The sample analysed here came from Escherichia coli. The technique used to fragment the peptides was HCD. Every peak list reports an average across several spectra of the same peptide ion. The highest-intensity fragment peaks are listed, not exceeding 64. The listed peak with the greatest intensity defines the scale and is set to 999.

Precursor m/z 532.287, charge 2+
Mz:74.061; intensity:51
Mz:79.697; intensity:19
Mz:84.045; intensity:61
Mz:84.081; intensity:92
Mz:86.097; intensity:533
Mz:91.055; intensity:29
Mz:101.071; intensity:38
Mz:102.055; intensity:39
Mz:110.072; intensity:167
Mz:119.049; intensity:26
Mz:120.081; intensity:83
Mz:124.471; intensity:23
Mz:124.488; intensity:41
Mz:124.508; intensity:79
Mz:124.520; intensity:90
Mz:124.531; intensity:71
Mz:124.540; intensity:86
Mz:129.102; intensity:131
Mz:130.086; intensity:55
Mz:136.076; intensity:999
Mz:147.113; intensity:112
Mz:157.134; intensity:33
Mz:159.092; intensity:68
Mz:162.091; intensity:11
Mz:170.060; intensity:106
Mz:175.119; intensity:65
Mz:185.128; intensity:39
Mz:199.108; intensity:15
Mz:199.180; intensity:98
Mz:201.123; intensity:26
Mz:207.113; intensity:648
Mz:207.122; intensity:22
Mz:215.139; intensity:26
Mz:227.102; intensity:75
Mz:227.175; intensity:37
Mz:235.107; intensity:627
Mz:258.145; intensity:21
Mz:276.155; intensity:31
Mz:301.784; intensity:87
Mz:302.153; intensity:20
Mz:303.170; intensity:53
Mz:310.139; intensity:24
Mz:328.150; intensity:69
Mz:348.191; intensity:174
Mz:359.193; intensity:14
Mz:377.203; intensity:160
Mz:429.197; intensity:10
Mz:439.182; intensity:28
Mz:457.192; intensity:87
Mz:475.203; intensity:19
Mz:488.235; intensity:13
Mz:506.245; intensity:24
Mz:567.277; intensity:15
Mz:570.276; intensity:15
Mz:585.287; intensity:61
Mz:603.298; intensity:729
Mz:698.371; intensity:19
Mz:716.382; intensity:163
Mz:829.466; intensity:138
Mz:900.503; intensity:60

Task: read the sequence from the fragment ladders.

For the precursor at m/z 532.287 in charge state 2+, the neutral mass is 1062.559 Da.

Reading from the C-terminal end, the y series starts at water plus a proton (19.018):
y1 147.113: +128.095 = K
y2 276.155: +129.042 = E
y3 377.203: +101.048 = T
y4 506.245: +129.042 = E
y5 603.298: +97.053 = P
y6 716.382: +113.084 = L/I
y7 829.466: +113.084 = L/I
y8 900.503: +71.037 = A
How far from the last y ion to MH+? 163.06 = Y

We read the b series from the N-terminus, starting from a proton (1.007):
b2 235.107: +234.100 = a gap that fits A + Y, or F + S, or H + P (order open)
b3 348.191: +113.084 = L/I

Assigned peptide YALLPETEK, theoretical mass 1062.560 Da. The masses do not tell L from I, so that choice is not read from the ladders.

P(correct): 0.99
Fragment ions: imm T at 74.061, imm E-H2O at 84.045, imm K-NH3 at 84.081, imm L/I at 86.097, imm E at 102.055, y(1)-H2O at 129.102, y(1)-NH3 at 130.086, imm Y at 136.076, y(1) at 147.113, AL-CO internal at 157.134, AL internal at 185.128, PE-CO internal at 199.108, LL-CO internal at 199.180, a(2) at 207.113, PE internal at 227.102, LL internal at 227.175, b(2) at 235.107, y(2)-H2O at 258.145, y(2) at 276.155, y(5)^2+ at 302.153, PET-H2O internal at 310.139, PET internal at 328.150, b(3) at 348.191, y(3)-H2O at 359.193, y(3) at 377.203, PETE internal at 457.192, y(4)-H2O at 488.235, y(4) at 506.245, y(5)-H2O at 585.287, y(5) at 603.298, y(6)-H2O at 698.371, y(6) at 716.382, y(7) at 829.466, y(8) at 900.503